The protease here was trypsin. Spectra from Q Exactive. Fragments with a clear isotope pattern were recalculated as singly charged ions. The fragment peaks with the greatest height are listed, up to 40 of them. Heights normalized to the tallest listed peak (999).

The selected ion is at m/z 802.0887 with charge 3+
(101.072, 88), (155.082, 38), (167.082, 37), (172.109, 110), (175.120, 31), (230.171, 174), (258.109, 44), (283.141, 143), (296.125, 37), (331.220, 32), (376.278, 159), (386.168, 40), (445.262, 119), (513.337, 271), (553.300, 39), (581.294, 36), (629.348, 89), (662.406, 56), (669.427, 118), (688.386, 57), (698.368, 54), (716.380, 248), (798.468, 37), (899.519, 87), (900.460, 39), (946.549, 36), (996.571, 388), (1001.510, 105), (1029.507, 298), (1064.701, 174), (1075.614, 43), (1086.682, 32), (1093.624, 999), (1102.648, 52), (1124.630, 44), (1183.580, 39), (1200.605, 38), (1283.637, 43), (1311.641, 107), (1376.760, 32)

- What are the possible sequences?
  * [TMT6plex]-TNPSSPSEPGQPPTEGVHK[TMT6plex] [high, 99%]

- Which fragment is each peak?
  y8	1093.624
y7	996.571
b8	1029.507
y2	513.337
b5	716.380
cleaved tag	230.171
y1	376.278
int(PGQ)	283.141
b2	445.262
y4	669.427
b11	1311.641
a8	1001.510
b4	629.348
immonium Q	101.072
y6	899.519
y11²⁺	688.386
b5-H2O	698.368
y8-H2O	1075.614
int(NPSS)	386.168
b10	1183.580
b7	900.460
int(PG)	155.082
y5	798.468
int(PPTEGV)	581.294
b1	331.220

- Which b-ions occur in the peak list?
  b1, b2, b4, b5, b7, b8, b10 and b11.